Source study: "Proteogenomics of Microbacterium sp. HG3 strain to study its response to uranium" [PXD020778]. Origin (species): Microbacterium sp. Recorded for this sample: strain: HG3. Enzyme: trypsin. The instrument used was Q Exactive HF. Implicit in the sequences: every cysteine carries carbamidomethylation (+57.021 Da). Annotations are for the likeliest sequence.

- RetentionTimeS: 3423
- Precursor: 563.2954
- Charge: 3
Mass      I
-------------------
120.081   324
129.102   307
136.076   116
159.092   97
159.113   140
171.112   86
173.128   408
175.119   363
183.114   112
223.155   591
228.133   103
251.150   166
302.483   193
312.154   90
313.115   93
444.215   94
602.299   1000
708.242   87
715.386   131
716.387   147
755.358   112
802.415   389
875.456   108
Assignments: y1+ (175.119); y5+ (602.299); y6+ (715.386); y7+ (802.415); b2+ (228.133); b7-H2O+ (755.358); internal LG (171.112)
Hits:
1. LNDTIESLSLGNQQR (prob. 90%)
Modifications: none
Elemental formula: C69H118N22O27
Precursor mass error: +6.3 ppm
Backbone bonds with an ion: 5 of 14
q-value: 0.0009
Neutral mass: 1686.864 Da
Order taken from the database: L1-N2, D3-L8, G11-Q14